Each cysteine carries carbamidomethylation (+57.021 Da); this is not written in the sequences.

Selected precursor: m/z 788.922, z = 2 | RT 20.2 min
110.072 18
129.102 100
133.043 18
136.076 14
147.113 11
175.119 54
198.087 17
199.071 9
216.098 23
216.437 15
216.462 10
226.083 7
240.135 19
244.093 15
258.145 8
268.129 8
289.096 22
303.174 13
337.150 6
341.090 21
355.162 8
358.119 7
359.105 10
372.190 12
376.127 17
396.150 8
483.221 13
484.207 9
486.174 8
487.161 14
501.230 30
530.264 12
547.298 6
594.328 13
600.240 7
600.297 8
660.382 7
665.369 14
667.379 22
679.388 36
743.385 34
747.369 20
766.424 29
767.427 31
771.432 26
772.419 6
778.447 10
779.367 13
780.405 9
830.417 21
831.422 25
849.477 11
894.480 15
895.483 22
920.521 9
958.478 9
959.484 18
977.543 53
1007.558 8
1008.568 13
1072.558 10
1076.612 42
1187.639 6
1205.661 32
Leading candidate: NEKEVGAAIATSMKK, 99%
Modified residues: none
Chemical formula: C66H117N19O23S
Bond coverage: 10 of 14
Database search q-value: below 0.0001
Protein match: Aldo keto reductase family 1 member B4 (EmuJ_000155600, A0A087W014)
Taxon: Echinococcus multilocularis
Neutral mass: 1575.829 Da
Peak identities: y1 at 147.113, y5 at 594.328, y6 at 665.369, y7 at 778.447, y8 at 849.477, y9 at 920.521, y10 at 977.543, y11 at 1076.612, y12 at 1205.661, y13++ at 667.379, b2 at 244.093, b3 at 372.190, b4 at 501.230, b5 at 600.297, y1-H2O at 129.102, y12-H2O at 1187.639, b2-H2O at 226.083, b3-NH3 at 355.162, b4-H2O at 483.221, b4-NH3 at 484.207, b9-H2O at 894.480, a2 at 216.098, prec-NH3++ at 780.405

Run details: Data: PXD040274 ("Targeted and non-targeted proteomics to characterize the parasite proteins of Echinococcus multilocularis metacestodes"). Sample organism: Echinococcus multilocularis. Experimental condition: material: metacestode vesicle tissue; method: nanoLC C18, Q Exactive, data-dependent label-free. The peptides result from digestion with trypsin. Note that fragmentation was by HCD.